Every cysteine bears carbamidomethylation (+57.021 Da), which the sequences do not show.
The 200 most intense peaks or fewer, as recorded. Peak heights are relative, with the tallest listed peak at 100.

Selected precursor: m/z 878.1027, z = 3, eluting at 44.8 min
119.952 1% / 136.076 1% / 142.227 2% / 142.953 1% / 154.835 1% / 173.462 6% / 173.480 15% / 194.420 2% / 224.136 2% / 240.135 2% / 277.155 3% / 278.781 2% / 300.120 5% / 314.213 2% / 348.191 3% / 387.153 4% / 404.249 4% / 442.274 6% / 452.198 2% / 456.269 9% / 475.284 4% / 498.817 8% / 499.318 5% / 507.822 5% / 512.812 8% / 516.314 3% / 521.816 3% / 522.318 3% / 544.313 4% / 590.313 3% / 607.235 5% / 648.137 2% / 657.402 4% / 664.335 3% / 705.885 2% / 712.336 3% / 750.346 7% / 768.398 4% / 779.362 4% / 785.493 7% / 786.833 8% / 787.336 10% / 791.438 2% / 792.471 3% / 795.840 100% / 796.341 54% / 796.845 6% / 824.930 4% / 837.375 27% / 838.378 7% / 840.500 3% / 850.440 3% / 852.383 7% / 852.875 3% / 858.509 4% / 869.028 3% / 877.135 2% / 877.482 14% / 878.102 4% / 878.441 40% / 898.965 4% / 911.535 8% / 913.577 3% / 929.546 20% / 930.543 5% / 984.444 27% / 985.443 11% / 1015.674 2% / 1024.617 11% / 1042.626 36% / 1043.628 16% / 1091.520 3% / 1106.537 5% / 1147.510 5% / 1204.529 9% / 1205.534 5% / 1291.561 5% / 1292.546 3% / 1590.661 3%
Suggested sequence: EKKPVYLAIPSDSGYFSCDASGLK
Confidence in the match: 0.99
Also possible: n/a
Modifications: only the fixed ones | Theoretical neutral mass: 2631.2891 Da | Intensity explained: 72% | Cleavages seen: 12 of 23 | Order taken from the database: E1-L7, P10-D12, S21-K24
What each peak is: 404.25 is y4; 475.28 is y5 +A; 590.31 is y6 +D; 750.35 is y7 +C; 837.38 is y8 +S; 984.44 is y9 +F; 1147.51 is y10 +Y; 1204.53 is y11 +G; 1291.56 is y12 +S; 1590.66 is y15 +PSD; 795.84 is y15++; 852.38 is y16++ +I; 858.51 is b7; 929.55 is b8 +A; 1042.63 is b9 +I; 521.82 is b9++; 824.93 is b15++; 786.83 is y15-H2O++; 240.14 is b2-H2O; 840.50 is b7-H2O; 911.54 is b8-H2O; 456.27 is b8-H2O++; 1024.62 is b9-H2O; 512.81 is b9-H2O++; 705.89 is b13-H2O++; 878.10 is p+++; 277.16 is int(YL); 300.12 is int(PSD); 348.19 is int(YLA); 387.15 is int(PSDS); 544.31 is int(PVYLA); 607.24 is int(PSDSGY); 136.08 is imm. Y; 522.32 is b9++ iso1; 787.34 is y15-H2O++ iso1; 796.34 is y15++ iso1; 796.85 is y15++ iso2; 838.38 is y8 iso1; 930.54 is b8 iso1; 985.44 is y9 iso1; 1043.63 is b9 iso1; 1205.53 is y11 iso1

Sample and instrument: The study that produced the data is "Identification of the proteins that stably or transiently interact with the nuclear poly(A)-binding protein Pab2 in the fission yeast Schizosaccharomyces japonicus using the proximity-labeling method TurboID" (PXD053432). Species sampled: Schizosaccharomyces japonicus. Experimental condition: material: vegetative cells; genotype: parental strain (untagged); treatment: no bait (parental control); extract: streptavidin enrichment of biotinylated proteins. Proteolytic enzyme: trypsin. Fragmentation by HCD; spectra measured on Orbitrap Fusion.